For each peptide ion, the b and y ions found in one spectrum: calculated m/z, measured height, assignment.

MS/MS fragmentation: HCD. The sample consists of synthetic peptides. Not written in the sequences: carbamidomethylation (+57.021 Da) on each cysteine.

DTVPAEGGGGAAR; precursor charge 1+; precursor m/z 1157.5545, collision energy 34
175.119;31 [y1],217.082;3 [b2],246.156;4 [y2],316.150;3 [b3],317.193;2 [y3],374.215;4 [y4],
413.203;1 [b4],431.236;4 [y5],484.240;1 [b5],488.258;5 [y6],545.279;54 [y7],613.283;1 [b6],
674.322;4 [y8],745.359;1 [y9],841.369;1 [b10],842.411;16 [y10],912.406;1 [b11],941.480;6 [y11],
1042.528;100 [y12]

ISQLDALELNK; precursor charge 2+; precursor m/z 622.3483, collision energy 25
147.113;8 [y1],201.123;26 [b2],261.156;18 [y2],329.182;38 [b3],374.240;20 [y3],442.266;16 [b4],
503.282;33 [y4],522.290;39 [y9²⁺],557.293;18 [b5],565.806;23 [y10²⁺],616.366;26 [y5],628.330;9 [b6],
687.404;31 [y6],741.414;6 [b7],802.430;100 [y7],870.457;7 [b8],915.515;88 [y8],983.541;3 [b9],
1043.573;32 [y9],1097.584;1 [b10],1130.605;49 [y10]

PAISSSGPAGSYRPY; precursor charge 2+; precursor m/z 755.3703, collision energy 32
169.097;100 [b2],279.134;10 [y2],282.181;25 [b3],369.213;12 [b4],435.235;4 [y3],455.725;5 [y8²⁺],
456.245;3 [b5],484.235;2 [y9²⁺],543.277;1 [b6],598.298;4 [y4],600.299;2 [b7],616.307;3 [b13²⁺],
671.325;1 [y13²⁺],685.330;4 [y5],742.352;12 [y6],813.389;3 [y7],910.442;27 [y8],967.463;30 [y9],
1054.495;25 [y10],1141.527;25 [y11],1228.559;51 [y12],1231.607;2 [b13],1341.643;16 [y13],1412.680;7 [y14]

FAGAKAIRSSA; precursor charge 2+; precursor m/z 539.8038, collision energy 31
177.087;2 [y2],219.113;24 [b2],276.134;38 [b3],347.171;21 [b4],366.722;17 [y7²⁺],402.240;9 [y8²⁺],
408.248;11 [b8²⁺],420.220;11 [y4],430.751;100 [y9²⁺],451.764;5 [b9²⁺],466.270;84 [y10²⁺],475.266;3 [b5],
495.280;12 [b10²⁺],533.304;26 [y5],546.303;9 [b6],604.341;75 [y6],732.436;50 [y7],803.473;13 [y8],
815.489;2 [b8],860.495;54 [y9],931.532;7 [y10]

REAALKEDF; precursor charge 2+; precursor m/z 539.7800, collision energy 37
166.086;26 [y1],281.113;17 [y2],286.151;4 [b2],335.206;1 [b6²⁺],357.188;4 [b3],399.727;42 [b7²⁺],
428.225;35 [b4],457.241;36 [b8²⁺],538.251;7 [y4],541.309;100 [b5],669.404;52 [b6],798.447;11 [b7],
913.474;4 [b8]

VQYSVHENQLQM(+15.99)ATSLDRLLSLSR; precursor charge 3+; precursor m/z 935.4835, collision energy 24
228.134;67 [b2],422.772;33 [y7²⁺],1046.047;33 [y18²⁺],1114.576;100 [y19²⁺],1207.626;33 [y21²⁺],1289.158;67 [y22²⁺]

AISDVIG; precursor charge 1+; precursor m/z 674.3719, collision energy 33
185.128;71 [b2],189.123;18 [y2],272.160;14 [b3],288.192;2 [y3],387.187;100 [b4],486.256;52 [b5],
599.340;3 [b6]

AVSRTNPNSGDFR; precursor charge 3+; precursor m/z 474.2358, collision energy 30
171.113;16 [b2],175.119;12 [y1],315.172;5 [b6²⁺],322.187;78 [y2],363.698;4 [b7²⁺],396.685;22 [y7²⁺],
414.246;3 [b4],437.214;7 [y3],464.236;3 [b9²⁺],494.236;24 [y4],515.294;4 [b5],581.268;62 [y5],
582.281;17 [y10²⁺],625.797;100 [y11²⁺],629.337;89 [b6],675.331;11 [y12²⁺],695.311;21 [y6],792.363;10 [y7],
840.432;5 [b8]

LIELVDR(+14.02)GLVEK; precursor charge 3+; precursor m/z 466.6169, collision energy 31
147.113;21 [y1],227.175;15 [b2],276.155;15 [y2],356.218;4 [b3],358.227;4 [y6²⁺],375.224;5 [y3],
415.740;4 [y7²⁺],465.274;11 [y8²⁺],521.816;26 [y9²⁺],545.329;3 [y5],586.338;100 [y10²⁺],642.880;33 [y11²⁺],
715.446;6 [y6],830.473;6 [y7],910.536;3 [b8],929.541;10 [y8],1042.625;6 [y9]

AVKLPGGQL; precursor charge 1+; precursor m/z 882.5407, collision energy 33
171.113;1 [b2],260.160;2 [y2],299.208;5 [b3],317.182;2 [y3],374.203;2 [y4],412.292;23 [b4],
471.256;100 [y5],509.345;2 [b5],584.340;19 [y6],712.435;6 [y7],751.446;2 [b8]

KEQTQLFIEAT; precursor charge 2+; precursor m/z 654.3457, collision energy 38
120.066;100 [y1],191.103;46 [y2],258.145;10 [b2],308.158;14 [b5²⁺],320.145;4 [y3],364.701;10 [b6²⁺],
386.203;16 [b3],438.235;3 [b7²⁺],487.251;9 [b4],615.310;47 [b5],728.394;82 [b6],875.462;66 [b7],
988.546;15 [b8],1117.589;3 [b9]

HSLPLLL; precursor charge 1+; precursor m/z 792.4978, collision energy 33
225.098;100 [b2],245.186;16 [y2],338.182;91 [b3],358.270;3 [y3],435.235;6 [b4],455.323;55 [y4],
548.319;36 [b5],568.407;22 [y5],661.403;27 [b6]

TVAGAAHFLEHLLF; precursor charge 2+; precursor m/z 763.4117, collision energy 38
166.086;18 [y1],201.123;98 [b2],272.160;14 [b3],279.170;16 [y2],329.182;8 [b4],400.219;5 [b5],
471.256;3 [b6],499.259;9 [b10²⁺],529.313;9 [y4],567.788;58 [b11²⁺],608.315;20 [b7],624.330;6 [b12²⁺],
663.354;2 [y12²⁺],755.383;25 [b8],771.440;2 [y6],868.468;24 [b9],918.508;5 [y7],997.510;100 [b10],
1055.567;4 [y8],1126.604;2 [y9],1134.569;16 [b11],1254.663;2 [y11],1325.700;8 [y12]